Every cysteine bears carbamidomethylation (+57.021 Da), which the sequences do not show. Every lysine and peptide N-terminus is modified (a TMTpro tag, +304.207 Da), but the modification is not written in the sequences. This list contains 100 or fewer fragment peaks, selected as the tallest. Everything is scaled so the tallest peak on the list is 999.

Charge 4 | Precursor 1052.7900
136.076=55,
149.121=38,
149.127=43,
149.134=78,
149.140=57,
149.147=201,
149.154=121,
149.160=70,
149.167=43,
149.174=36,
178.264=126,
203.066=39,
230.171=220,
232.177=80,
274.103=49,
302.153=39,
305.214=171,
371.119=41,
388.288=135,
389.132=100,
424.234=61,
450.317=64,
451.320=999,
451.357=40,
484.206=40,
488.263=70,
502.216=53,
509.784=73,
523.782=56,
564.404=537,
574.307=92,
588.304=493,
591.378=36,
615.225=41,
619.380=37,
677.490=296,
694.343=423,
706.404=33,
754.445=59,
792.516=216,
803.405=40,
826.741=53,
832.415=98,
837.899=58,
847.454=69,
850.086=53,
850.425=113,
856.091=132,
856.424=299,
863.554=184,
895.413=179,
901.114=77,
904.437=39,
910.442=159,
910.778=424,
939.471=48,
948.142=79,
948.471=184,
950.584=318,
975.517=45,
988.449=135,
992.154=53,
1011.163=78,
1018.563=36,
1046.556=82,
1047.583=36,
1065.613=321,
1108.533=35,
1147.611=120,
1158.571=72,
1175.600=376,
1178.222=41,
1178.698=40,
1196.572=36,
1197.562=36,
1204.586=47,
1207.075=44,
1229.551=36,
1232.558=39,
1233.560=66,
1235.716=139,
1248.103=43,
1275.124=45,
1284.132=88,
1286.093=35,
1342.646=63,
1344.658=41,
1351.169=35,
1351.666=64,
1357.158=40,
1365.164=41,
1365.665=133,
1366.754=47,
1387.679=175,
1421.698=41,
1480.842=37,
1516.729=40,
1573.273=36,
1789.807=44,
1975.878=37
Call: QREEQAEPDGTEDADKSAYLMGLN[+0.9840]SADLLK
Certainty: 0.99
Modifications: deamidation on N24
Formula: C161[13C]21H294N40[15N]6O64S
Theoretical neutral mass: 4207.1412 Da
Error: -2.5 ppm
Matched intensity: 71%
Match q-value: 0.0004
Order taken from the database: Q1-E4, P8-D9, G10-E12, A14-D15
Marked peaks:
ion	m/z
immonium Y	136.076
int(N[+0.9840]S)	203.066
int(DGT)	274.103
int(LMG)	302.153
tag ion	305.214
int(N[+0.9840]SAD)	389.132
b4 2+	424.234
y1	451.320
b5 2+	488.263
b6 2+	523.782
y2	564.404
b7 2+	588.304
int(KSA)	591.378
int(PDGTED)	615.225
y3	677.490
b9 2+	694.343
int(ADKS)	706.404
int(KSAY)	754.445
y4	792.516
b16 3+	803.405
b17 3+	832.415
b12 2+	837.899
b4	847.454
b18 3+	856.091
b18 3+ isotope	856.424
y5	863.554
b13 2+	895.413
b19 3+	910.442
b19 3+ isotope	910.778
b20 3+	948.142
b20 3+ isotope	948.471
y6	950.584
b5	975.517
b15 2+	988.449
a6	1018.563
b6	1046.556
y7	1065.613
a7	1147.611
b7-NH3	1158.571
b7	1175.600
y8	1178.698
b16 2+	1204.586
y9	1235.716
b17 2+	1248.103
b18-NH3 2+	1275.124
b19 2+	1365.164
y10	1366.754
b9	1387.679
b20 2+	1421.698
b13	1789.807
b15	1975.878

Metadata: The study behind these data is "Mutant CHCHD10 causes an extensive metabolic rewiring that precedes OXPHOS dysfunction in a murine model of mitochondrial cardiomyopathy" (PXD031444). Organism: Mus musculus. The sample: material: heart. Digest: trypsin. The spectra come from Orbitrap Fusion Lumos, and fragmentation was by HCD.